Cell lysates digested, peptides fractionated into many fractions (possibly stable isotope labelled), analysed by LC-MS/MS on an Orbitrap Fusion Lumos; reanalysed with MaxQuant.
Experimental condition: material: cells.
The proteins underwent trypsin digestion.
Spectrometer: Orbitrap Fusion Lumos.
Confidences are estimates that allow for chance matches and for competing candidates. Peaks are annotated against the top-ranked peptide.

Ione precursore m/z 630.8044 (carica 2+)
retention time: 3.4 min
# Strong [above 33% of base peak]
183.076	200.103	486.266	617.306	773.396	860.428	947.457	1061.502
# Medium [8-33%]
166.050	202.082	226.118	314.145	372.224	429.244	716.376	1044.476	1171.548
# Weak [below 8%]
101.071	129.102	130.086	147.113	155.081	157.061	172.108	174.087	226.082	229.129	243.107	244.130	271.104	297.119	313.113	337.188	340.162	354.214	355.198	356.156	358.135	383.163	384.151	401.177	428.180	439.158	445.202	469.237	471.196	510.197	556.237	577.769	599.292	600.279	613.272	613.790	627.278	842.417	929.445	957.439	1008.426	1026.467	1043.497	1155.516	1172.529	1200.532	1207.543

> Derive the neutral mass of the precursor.
The expression (m/z − 1.00728) × 2 evaluates to 1259.594 Da.

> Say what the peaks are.
y(1) +K (147.113) | y(3) +PQ (372.224) | y(4) +G (429.244) | y(5) +G (486.266) | y(6) +M (617.306) | y(7) +V (716.376) | y(8) +G (773.396) | y(9) +S (860.428) | y(10) +S (947.457) | y(11) +N (1061.502) | b(2) +AQ (200.103) | b(3) +N (314.145) | b(4) +S (401.177) | y(1)-H2O (129.102) | y(1)-NH3 (130.086) | y(3)-H2O (354.214) | y(3)-NH3 (355.198) | y(5)-NH3 (469.237) | y(6)-NH3 (600.279) | y(9)-H2O (842.417) | y(10)-H2O (929.445) | y(11)-H2O (1043.497) | y(11)-NH3 (1044.476) | y(12)-H2O (1171.548) | y(12)-NH3 (1172.529) | b(2)-NH3 (183.076) | b(3)-NH3 (297.119) | b(4)-H2O (383.163) | b(4)-NH3 (384.151) | b(7)-NH3 (627.278) | a(2) (172.108) | internal GP (155.081) | internal NS-CO (174.087) | internal NS (202.082) | internal PQ (226.118) | internal QN (243.107) | internal SGV (244.130) | internal GGPQ (340.162) | immonium Q (101.071)

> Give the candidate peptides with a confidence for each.
AQNSSGVMGGPQK
Posterior probability: 99%

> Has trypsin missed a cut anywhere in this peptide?
Missed sites: 0.

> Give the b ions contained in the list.
b2, b3 and b4.

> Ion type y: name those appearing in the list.
y1, y3, y4, y5, y6, y7, y8, y9, y10 and y11.

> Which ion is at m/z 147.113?
For m/z 147.113, the assignment is y(1): the last residue (K), charge 1+.